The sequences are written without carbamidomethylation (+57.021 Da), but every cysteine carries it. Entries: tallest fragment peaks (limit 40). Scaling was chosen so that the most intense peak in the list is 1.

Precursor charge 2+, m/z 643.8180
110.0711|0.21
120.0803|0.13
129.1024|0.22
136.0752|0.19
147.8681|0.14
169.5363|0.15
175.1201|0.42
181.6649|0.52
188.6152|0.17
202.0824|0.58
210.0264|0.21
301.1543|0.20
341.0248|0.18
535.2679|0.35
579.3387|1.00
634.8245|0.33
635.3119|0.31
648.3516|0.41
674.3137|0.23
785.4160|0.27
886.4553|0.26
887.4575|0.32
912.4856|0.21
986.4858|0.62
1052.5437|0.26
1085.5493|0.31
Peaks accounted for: 175.12: y1 +R, 535.27: y4 +SCL, 648.35: y5 +L, 785.42: y6 +H, 986.49: y8 +SN, 1085.55: y9 +V, 202.08: b2 +SN, 301.15: b3 +V, 634.82: precursor-H2O^2+, 635.31: precursor-NH3^2+, 110.07: imm(H)
Rank 1: SNVSNHLSCLR
P(correct): 99%
Other possibilities: none found
Calculated mass: 1285.6197 Da
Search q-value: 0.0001
Observed mass: 1285.621 Da

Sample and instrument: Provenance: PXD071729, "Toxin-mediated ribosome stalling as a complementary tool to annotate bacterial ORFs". Sample organism: Mycobacterium tuberculosis H37Rv. Peptides were generated by digestion with trypsin. For these measurements the instrument was Orbitrap Eclipse.